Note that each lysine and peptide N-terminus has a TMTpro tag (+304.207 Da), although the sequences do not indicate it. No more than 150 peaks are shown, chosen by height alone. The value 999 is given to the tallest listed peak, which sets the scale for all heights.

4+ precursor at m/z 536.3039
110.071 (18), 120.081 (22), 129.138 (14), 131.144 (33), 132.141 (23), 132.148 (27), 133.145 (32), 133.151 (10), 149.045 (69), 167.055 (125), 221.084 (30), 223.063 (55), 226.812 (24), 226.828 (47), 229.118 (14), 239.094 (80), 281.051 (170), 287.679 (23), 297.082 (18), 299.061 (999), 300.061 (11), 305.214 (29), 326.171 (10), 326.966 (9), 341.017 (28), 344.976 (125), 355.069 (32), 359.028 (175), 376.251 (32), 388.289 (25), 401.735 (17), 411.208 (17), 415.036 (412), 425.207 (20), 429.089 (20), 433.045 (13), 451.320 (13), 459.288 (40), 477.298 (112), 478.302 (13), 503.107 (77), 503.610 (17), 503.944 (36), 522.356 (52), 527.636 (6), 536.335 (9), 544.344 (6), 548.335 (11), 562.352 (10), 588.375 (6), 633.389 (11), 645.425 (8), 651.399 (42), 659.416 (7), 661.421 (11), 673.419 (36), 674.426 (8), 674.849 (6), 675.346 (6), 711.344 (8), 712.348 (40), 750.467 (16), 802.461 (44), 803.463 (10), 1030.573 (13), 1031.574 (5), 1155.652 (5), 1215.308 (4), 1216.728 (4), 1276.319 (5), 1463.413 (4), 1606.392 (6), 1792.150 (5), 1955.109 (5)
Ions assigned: 522.356 -> y2 +KA, 651.399 -> y3 +E, 750.467 -> y4 +V, 376.251 -> b1 +A, 477.298 -> b2 +T, 673.419 -> b4 +PV, 802.461 -> b5 +E, 1030.573 -> b7 +LD, 633.389 -> y3-H2O, 459.288 -> b2-H2O, 645.425 -> a4, 120.081 -> immonium F, 305.214 -> intact tag, 129.138 -> reporter, 131.144 -> reporter, 132.141 -> reporter, 132.148 -> reporter, 133.145 -> reporter, 133.151 -> reporter, 478.302 -> b2 isotope, 674.426 -> b4 isotope, 803.463 -> b5 isotope, 1031.574 -> b7 isotope
ID: ATPVELDFSQVEKA 0.90
PTMs: only the fixed ones
Formula: C84[13C]14H158N18[15N]4O30
Share of listed intensity explained: 18%
Bond coverage: 8 of 13
Order not shown by the fragments: P3-V4, L6-D7, F8-Q10, K13-A14

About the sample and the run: Protease used: trypsin. MS used: Orbitrap Fusion Lumos.